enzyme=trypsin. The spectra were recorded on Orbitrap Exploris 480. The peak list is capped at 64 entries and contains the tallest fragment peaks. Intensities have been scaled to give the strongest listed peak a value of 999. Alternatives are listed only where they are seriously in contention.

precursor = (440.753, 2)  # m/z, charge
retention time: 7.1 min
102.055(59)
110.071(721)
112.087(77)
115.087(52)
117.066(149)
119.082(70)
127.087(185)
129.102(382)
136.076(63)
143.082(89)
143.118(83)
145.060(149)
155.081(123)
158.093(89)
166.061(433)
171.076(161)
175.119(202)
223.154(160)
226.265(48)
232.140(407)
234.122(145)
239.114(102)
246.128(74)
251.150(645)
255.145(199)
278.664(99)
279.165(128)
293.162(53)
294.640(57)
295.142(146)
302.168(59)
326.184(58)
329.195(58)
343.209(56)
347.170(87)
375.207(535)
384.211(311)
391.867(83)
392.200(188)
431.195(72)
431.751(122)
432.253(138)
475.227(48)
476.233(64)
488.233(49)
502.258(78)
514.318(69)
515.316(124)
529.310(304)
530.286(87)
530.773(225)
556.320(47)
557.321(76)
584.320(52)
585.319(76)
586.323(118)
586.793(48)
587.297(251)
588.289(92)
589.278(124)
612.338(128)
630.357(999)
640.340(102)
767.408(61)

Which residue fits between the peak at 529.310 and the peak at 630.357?
Delta = 101.047; match: threonine (T) (residue mass 101.048).

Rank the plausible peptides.
IHTSVAPR
Estimated confidence: near certain

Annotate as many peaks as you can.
{"175.119": "y1", "343.209": "y3", "529.310": "y5", "630.357": "y6", "384.211": "y7++", "251.150": "b2", "158.093": "y1-NH3", "255.145": "y2-NH3", "326.184": "y3-NH3", "375.207": "y7-H2O++", "223.154": "a2", "431.751": "prec-H2O++", "239.114": "internal HT", "110.071": "immonium H", "112.087": "immonium R-NH3"}